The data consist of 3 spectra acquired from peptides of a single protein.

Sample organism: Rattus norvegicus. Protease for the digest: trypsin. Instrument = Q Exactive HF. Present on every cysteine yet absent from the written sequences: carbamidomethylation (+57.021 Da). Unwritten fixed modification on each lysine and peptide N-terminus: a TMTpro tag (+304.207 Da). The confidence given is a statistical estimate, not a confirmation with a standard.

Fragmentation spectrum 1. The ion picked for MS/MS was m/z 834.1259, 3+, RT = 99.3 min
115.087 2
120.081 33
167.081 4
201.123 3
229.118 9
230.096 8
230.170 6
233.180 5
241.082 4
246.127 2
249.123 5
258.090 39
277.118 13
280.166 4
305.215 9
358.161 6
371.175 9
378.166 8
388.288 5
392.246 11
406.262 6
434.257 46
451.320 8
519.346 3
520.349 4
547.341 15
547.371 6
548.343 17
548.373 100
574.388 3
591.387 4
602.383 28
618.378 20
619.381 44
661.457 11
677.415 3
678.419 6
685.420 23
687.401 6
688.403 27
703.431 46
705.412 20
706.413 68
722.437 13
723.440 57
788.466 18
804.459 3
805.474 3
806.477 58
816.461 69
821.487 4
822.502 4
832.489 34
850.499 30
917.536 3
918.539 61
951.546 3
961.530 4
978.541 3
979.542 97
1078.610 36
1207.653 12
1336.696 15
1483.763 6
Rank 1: SPITFEVEEFVPCIPK [99%]
Peak assignments: 120.081 immonium F, 201.123 EV-CO internal, 229.118 EV internal, 230.096 PC-CO internal, 249.123 TF internal, 258.090 PC internal, 277.118 FE internal, 305.215 whole tag, 358.161 EVE internal, 371.175 PCI internal, 378.166 TFE internal, 392.246 b1, 451.320 y1, 548.373 y2, 574.388 a3, 602.383 b3, 661.457 y3, 685.420 b4-H2O, 703.431 b4, 804.459 y4-NH3, 821.487 y4, 822.502 a5, 832.489 b5-H2O, 850.499 b5, 918.539 y5, 951.546 a6, 961.530 b6-H2O, 979.542 b6, 1078.610 b7, 1207.653 b8, 1336.696 b9, 1483.763 b10

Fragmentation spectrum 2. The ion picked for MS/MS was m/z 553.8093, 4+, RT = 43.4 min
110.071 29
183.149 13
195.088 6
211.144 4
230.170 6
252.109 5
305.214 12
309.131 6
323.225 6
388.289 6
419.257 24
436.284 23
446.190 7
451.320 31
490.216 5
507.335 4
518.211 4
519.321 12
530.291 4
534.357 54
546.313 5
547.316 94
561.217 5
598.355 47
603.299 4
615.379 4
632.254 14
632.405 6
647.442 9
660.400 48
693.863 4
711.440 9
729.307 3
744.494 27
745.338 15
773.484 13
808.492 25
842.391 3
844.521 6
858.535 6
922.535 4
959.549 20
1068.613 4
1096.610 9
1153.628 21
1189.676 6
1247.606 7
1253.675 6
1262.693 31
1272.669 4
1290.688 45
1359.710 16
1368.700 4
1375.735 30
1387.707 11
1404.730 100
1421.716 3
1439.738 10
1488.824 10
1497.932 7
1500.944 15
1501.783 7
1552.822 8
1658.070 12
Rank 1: NQLLADHGHNPLM(ox)K [99%]
Peak assignments: 110.071 immonium H, 183.149 PL-CO internal, 195.088 HG internal, 211.144 PL internal, 252.109 HN internal, 305.214 whole tag, 309.131 GHN internal, 419.257 b1, 446.190 HGHN internal, 451.320 y1, 519.321 a2, 534.357 y2-CH4SO, 547.316 b2, 598.355 y2, 632.405 a3, 647.442 y3-CH4SO, 660.400 b3, 693.863 b10-H2O++, 711.440 y3, 744.494 y4-CH4SO, 773.484 b4, 808.492 y4, 844.521 b5, 858.535 y5-CH4SO, 922.535 y5, 959.549 b6, 1068.613 a7, 1096.610 b7, 1153.628 b8, 1189.676 y8-CH4SO, 1253.675 y8, 1262.693 a9, 1272.669 b9-H2O, 1290.688 b9, 1368.700 y9, 1375.735 y10-CH4SO, 1387.707 b10-NH3, 1404.730 b10, 1421.716 y10-H2O, 1439.738 y10, 1488.824 y11-CH4SO, 1501.783 b11, 1552.822 y11

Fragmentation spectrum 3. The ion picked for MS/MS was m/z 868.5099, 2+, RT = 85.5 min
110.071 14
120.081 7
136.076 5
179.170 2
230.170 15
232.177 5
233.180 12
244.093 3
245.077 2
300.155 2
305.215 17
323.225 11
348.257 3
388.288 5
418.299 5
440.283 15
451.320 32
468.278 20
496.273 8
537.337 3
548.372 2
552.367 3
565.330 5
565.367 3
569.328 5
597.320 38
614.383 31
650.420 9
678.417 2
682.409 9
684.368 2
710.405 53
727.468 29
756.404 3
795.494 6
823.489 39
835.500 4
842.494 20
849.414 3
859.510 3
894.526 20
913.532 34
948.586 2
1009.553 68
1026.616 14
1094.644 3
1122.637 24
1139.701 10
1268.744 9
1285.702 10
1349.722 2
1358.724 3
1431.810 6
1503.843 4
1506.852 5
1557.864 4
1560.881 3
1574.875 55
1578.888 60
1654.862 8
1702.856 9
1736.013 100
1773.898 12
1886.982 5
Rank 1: YELIADIYK [99%]
Peak assignments: 136.076 immonium Y, 300.155 IAD internal, 305.215 whole tag, 440.283 a1, 451.320 y1, 468.278 b1, 569.328 a2, 597.320 b2, 614.383 y2, 682.409 a3, 710.405 b3, 727.468 y3, 795.494 a4, 823.489 b4, 842.494 y4, 859.510 parent-H2O++, 894.526 b5, 913.532 y5, 1009.553 b6, 1026.616 y6, 1094.644 a7, 1122.637 b7, 1139.701 y7, 1268.744 y8, 1285.702 b8, 1736.013 parent

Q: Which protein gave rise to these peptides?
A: Dedicator of cytokinesis 9 (Dock9, F1LSM8).